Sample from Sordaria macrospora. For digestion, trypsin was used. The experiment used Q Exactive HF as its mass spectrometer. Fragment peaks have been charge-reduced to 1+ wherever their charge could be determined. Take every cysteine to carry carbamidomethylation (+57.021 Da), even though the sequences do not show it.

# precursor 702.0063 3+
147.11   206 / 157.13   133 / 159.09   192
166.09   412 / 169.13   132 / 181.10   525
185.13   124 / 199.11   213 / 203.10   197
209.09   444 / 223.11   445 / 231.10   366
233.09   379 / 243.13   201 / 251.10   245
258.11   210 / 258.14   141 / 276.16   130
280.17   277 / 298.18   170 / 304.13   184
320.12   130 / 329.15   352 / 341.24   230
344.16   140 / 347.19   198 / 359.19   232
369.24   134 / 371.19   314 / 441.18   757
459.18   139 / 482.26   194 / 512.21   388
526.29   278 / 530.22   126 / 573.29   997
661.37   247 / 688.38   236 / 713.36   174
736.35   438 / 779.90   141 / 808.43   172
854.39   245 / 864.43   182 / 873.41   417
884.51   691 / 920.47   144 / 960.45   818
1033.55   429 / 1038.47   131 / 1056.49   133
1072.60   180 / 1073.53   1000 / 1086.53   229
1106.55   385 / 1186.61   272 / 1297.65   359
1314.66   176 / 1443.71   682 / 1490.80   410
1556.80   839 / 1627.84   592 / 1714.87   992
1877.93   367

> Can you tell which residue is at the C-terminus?
Lysine, K.

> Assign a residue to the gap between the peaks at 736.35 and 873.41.
Taking the difference yields 137.06, in agreement with histidine (H), residue mass 137.06.

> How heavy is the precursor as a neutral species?
Result 2102.997 Da; calc: (m/z − 1.00728) × 3.

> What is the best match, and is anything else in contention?
EPYSAIEQILSHYPEAEK (90%)

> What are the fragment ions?
147.11 is y1, 276.16 is y2, 347.19 is y3, 573.29 is y5, 736.35 is y6, 873.41 is y7, 960.45 is y8, 1073.53 is y9, 1186.61 is y10, 1314.66 is y11, 1443.71 is y12, 1556.80 is y13, 1627.84 is y14, 1714.87 is y15, 1877.93 is y16, 258.14 is y2-H2O, 1056.49 is y9-NH3, 1297.65 is y11-NH3, 713.36 is y12-H2O++, 209.09 is b2-H2O, 459.18 is b4-H2O, 530.22 is b5-H2O, 199.11 is a2, 157.13 is internal-AI-CO, 185.13 is internal-AI, 223.11 is internal-YS-CO, 233.09 is internal-YS-H2O, 243.13 is internal-IE, 251.10 is internal-YS, 258.11 is internal-EQ, 371.19 is internal-IEQ